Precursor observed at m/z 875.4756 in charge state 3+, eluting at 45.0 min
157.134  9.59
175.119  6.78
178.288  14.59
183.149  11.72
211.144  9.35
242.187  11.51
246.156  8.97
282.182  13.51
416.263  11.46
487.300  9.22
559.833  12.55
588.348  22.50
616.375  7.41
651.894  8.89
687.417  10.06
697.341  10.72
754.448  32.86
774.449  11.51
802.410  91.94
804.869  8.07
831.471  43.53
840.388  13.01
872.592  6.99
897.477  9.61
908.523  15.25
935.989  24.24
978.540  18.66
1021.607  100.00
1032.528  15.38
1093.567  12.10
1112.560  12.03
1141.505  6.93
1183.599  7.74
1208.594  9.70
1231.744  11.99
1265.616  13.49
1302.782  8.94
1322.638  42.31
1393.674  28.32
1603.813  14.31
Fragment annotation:
ion	m/z
b10	1021.607
y17 2+	802.410
y9	831.471
y14	1322.638
b7	754.448
y15	1393.674
y20 2+	935.989
y6	588.348
y10	978.540
b9	908.523
y17	1603.813
internal PIA	282.182
y13	1265.616
b11 2+	559.833
y11	1093.567
y23-NH3 2+	1112.560
b12	1231.744
internal LP-CO	183.149
y8	774.449
y4	416.263
y15 2+	697.341
y7	687.417
y12	1208.594
b18 2+	897.477
internal LP	211.144
y5	487.300
y2	246.156
b13	1302.782
b13 2+	651.894
b12 2+	616.375
y1	175.119
Candidate: KALAEQLPGIPIAGGDDFGSVTAGLAR
Match confidence: high
Mods: none
Calculated monoisotopic mass: 2623.3970 Da
Mass error: +3.0 ppm
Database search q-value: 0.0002
Protein's organism: Escherichia coli
Neutral mass: 2623.405 Da

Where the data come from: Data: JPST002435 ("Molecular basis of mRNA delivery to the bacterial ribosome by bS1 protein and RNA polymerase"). Species: Escherichia coli. Recorded for this sample: fraction: peptide SEC fraction 6. Proteolysis: trypsin. Mass spectrometer: Orbitrap Fusion Lumos. Fragmentation method: HCD.